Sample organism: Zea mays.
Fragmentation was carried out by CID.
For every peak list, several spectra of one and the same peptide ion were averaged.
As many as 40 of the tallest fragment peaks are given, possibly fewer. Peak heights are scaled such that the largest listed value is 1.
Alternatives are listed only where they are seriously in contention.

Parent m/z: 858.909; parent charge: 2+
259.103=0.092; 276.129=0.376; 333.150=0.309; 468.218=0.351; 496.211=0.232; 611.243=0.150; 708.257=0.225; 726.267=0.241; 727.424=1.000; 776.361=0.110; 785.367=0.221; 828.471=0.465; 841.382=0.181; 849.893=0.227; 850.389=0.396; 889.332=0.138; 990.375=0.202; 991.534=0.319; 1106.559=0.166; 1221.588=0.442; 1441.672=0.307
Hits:
1) FQGYN(deam)DYTPEQLIK, confident, 99%
Elemental formula: C79H113N17O26
Theoretical neutral mass: 1715.8043 Da
Share of listed intensity explained: 97%
Cleavages seen: 8 of 13
Order not shown by the fragments: P9-K14
Peak labels: b2-NH3 (259.103); b2 (276.129); b3 (333.150); a4 (468.218); b4 (496.211); b5 (611.243); b6-H2O (708.257); b6 (726.267); y6 (727.424); y13-H2O²⁺ (776.361); y13²⁺ (785.367); y7 (828.471); parent-H2O²⁺ (849.893); parent-NH3²⁺ (850.389); b7 (889.332); b8 (990.375); y8 (991.534); y9 (1106.559); y10 (1221.588); y12 (1441.672)